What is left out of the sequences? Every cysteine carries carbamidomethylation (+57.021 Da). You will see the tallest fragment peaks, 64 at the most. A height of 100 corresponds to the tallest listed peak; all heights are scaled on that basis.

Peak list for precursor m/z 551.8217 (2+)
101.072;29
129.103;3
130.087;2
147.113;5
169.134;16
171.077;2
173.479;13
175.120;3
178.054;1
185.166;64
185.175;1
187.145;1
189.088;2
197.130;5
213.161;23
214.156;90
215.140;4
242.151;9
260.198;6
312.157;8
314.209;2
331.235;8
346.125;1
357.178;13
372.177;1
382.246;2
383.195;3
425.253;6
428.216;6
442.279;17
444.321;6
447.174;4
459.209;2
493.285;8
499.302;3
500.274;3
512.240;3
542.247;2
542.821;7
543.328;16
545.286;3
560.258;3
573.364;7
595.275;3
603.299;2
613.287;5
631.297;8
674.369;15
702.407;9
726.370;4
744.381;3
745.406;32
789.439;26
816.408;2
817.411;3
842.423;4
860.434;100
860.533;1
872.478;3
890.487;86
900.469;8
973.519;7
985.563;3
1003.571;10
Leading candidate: VLTSEELALK
Certainty: 0.99
Could also be: n/a
Mods: none; Molecular formula: C49H87N11O17; Monoisotopic mass: 1101.6281 Da; Precursor error: +0.6 ppm; Share of listed intensity explained: 38%; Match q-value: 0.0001; Protein: Uncharacterized protein (DVU_2427, Q729C4); Position in protein: 79-88; Species: Nitratidesulfovibrio vulgaris; Precursor neutral mass: 1101.629 Da
Peak labels: 129.10 is y1-H2O+, 130.09 is y1-NH3+, 147.11 is y1+, 185.17 is a2+, 213.16 is b2+, 260.20 is y2+, 314.21 is b3+, 331.24 is y3+, 346.13 is int. SEE, 372.18 is int. EEL, 444.32 is y4+, 447.17 is int. TSEE, 459.21 is int. SEEL, 493.29 is y9-H2O++, 542.82 is parent-H2O++, 573.36 is y5+, 702.41 is y6+, 789.44 is y7+, 872.48 is y8-H2O+, 890.49 is y8+, 985.56 is y9-H2O+, 1003.57 is y9+

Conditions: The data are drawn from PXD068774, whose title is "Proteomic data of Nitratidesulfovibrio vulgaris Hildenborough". The sample analysed here came from Nitratidesulfovibrio vulgaris str. Hildenborough. The sample: strain: Hildenborough DSM 644; material: whole cell pellet; treatment: no sulfamethoxazole; dose: 0 µM; medium: hydrogen, acetate, sulfate; time: day 31, late stationary phase; extract: tryptic digest of crude extract. The protease used was trypsin. Run on Orbitrap Fusion, fragmented with HCD.